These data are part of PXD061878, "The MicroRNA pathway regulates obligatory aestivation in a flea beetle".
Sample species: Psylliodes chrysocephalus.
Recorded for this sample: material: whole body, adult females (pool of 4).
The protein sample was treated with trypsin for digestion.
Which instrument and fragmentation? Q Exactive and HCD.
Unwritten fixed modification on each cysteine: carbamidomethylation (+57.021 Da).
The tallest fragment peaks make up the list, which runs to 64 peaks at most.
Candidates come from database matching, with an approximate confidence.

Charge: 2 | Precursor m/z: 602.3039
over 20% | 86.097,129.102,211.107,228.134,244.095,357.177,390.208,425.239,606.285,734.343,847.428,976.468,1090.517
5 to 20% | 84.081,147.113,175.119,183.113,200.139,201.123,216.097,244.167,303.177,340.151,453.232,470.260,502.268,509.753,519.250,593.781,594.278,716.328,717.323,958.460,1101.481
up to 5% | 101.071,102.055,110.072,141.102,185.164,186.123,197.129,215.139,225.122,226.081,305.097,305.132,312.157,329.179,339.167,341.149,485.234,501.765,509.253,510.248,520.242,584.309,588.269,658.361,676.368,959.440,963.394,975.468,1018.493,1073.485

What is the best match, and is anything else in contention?
INELQSESGAR (confidence 0.99)

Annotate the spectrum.
86.097 (immonium L/I) | 101.071 (immonium Q) | 102.055 (immonium E) | 175.119 (y1) | 200.139 (a2) | 211.107 (b2-NH3) | 216.097 (internal QS) | 226.081 (internal NE-H2O) | 228.134 (b2) | 244.095 (internal NE) | 303.177 (y3) | 329.179 (a3) | 339.167 (b3-H2O) | 340.151 (b3-NH3) | 357.177 (b3) | 390.208 (y4) | 453.232 (b4-NH3) | 470.260 (b4) | 485.234 (internal NELQ) | 519.250 (y5) | 588.269 (y6-H2O) | 606.285 (y6) | 716.328 (y7-H2O) | 717.323 (y7-NH3) | 734.343 (y7) | 847.428 (y8) | 959.440 (y9-NH3) | 976.468 (y9) | 1073.485 (y10-NH3) | 1090.517 (y10)

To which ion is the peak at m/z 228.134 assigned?
The signal at m/z 228.134 corresponds to b2, namely the first 2 residues (IN), charge 1+.

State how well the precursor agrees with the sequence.
The m/z calculates to 602.3018, so the error is +3.4 ppm.

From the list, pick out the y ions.
y1, y3, y4, y5, y6, y7, y8, y9 and y10.